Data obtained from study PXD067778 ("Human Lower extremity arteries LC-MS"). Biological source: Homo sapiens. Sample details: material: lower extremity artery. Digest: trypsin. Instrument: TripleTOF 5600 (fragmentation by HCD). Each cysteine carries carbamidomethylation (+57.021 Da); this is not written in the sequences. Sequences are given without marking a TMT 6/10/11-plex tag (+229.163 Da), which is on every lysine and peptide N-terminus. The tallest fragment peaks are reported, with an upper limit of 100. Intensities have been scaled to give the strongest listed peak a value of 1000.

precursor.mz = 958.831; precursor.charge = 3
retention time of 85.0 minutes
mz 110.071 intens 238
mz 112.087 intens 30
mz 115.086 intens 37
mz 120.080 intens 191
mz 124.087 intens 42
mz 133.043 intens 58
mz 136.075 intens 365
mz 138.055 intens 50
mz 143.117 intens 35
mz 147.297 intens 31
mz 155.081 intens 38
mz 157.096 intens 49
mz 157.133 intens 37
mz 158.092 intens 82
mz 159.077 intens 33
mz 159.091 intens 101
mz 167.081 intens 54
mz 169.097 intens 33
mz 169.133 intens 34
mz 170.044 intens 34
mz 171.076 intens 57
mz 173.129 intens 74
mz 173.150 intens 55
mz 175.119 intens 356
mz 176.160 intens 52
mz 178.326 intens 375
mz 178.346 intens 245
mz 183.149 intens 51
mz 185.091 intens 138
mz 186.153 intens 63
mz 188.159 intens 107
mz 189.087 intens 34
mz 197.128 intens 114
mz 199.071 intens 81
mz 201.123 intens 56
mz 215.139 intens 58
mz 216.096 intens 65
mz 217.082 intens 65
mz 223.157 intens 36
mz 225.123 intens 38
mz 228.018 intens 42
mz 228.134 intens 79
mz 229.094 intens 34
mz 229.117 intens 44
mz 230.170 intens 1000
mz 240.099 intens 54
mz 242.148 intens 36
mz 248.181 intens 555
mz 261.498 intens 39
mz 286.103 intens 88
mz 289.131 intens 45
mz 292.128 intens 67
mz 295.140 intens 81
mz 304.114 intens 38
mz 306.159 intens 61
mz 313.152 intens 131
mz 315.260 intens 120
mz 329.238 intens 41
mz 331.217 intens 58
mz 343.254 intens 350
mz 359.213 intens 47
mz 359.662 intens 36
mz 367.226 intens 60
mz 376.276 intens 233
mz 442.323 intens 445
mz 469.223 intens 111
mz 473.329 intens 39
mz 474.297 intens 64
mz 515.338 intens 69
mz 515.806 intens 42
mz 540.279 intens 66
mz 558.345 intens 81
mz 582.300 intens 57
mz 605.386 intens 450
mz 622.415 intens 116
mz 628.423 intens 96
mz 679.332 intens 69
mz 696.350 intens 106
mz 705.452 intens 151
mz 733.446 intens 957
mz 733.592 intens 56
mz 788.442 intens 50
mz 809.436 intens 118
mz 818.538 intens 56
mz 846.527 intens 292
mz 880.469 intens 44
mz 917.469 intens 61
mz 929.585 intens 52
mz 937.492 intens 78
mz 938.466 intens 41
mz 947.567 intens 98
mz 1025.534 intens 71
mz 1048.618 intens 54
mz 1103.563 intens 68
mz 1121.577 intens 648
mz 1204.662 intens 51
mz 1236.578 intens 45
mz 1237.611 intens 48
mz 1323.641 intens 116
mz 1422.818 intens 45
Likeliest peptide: LVYQITTSSESLSDPSQLNLYMR [secure, 99%]
Modified residues: only the fixed ones
Calculated monoisotopic mass: 2873.4684 Da
Explained intensity: 63%
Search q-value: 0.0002
From protein: MAM domain-containing protein 2 (MAMDC2, Q7Z304)
Protein positions: 83-105
Organism: Homo sapiens
Precursor neutral mass: 2873.471 Da
Residues whose order the peaks leave open: S8-L12, S13-D14, P15-S16
Annotation: 112.087 -> imm. R-NH3, 136.075 -> imm. Y, 157.096 -> internal PS-CO, 158.092 -> y1-NH3, 167.081 -> internal PS-H2O, 171.076 -> internal TS-H2O, 173.129 -> internal SL-CO, 175.119 -> y1, 185.091 -> internal PS, 189.087 -> internal TS, 197.128 -> internal IT-H2O, 199.071 -> internal SE-H2O, 201.123 -> internal SL, 215.139 -> internal IT, 216.096 -> internal SQ, 217.082 -> internal SE, 228.134 -> internal LN, 230.170 -> intact tag, 242.148 -> internal QI, 286.103 -> internal SSE-H2O, 289.131 -> y2-NH3, 292.128 -> internal YQ, 295.140 -> internal PSQ-H2O, 304.114 -> internal SSE, 306.159 -> y2, 313.152 -> internal PSQ, 315.260 -> a1, 343.254 -> b1, 442.323 -> b2, 469.223 -> y3, 540.279 -> internal PSQLN, 582.300 -> y4, 605.386 -> b3, 696.350 -> y5, 705.452 -> a4, 733.446 -> b4, 809.436 -> y6, 818.538 -> a5, 846.527 -> b5, 937.492 -> y7, 947.567 -> b6, 1048.618 -> b7, 1103.563 -> y9-H2O, 1121.577 -> y9, 1323.641 -> y11